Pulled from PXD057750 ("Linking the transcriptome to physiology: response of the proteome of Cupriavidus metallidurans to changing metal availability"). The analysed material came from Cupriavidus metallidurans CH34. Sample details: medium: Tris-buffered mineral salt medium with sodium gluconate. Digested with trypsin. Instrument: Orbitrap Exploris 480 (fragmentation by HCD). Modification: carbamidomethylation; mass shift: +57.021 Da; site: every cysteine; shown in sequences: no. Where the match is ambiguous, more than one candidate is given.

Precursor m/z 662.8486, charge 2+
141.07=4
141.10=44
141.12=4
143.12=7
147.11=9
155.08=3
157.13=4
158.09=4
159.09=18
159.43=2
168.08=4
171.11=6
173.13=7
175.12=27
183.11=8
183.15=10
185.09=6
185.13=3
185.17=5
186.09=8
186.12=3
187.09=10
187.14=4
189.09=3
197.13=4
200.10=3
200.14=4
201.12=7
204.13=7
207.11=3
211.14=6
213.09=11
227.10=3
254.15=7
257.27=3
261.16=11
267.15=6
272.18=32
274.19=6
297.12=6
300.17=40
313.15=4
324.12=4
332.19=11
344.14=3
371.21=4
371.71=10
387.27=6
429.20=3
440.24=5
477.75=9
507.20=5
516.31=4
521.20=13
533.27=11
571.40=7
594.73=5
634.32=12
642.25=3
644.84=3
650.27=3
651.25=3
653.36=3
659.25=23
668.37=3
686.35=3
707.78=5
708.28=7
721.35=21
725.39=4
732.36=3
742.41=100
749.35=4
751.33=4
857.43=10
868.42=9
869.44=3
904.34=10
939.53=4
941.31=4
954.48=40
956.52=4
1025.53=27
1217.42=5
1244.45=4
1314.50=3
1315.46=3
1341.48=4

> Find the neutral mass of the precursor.
Neutral mass = 2 × (m/z − 1.00728) = 1323.683 Da.

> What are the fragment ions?
175.12 → y1 +R
274.19 → y2 +V
387.27 → y3 +I
516.31 → y4 +E
742.41 → y6 +PE
371.71 → y6^2
857.43 → y7 +D
954.48 → y8 +P
477.75 → y8^2
1025.53 → y9 +A
300.17 → b2 +LW
371.21 → b3 +A
158.09 → y1-NH3
272.18 → a2
185.09 → internal-PD-CO
213.09 → internal-PD
227.10 → internal-PE
159.09 → W immonium

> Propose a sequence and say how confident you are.
LWAPDPEEIVR
ID confidence: firm
Alternatives: none

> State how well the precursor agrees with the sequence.
m/z calculated: 662.8484. Resulting error: +0.3 ppm.

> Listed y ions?
y1, y2, y3, y4, y6, y7, y8 and y9.

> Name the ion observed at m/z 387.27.
The peak at m/z 387.27 comes from y3, that is, the last 3 residues (IVR), charge 1+.

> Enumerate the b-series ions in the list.
b2 and b3.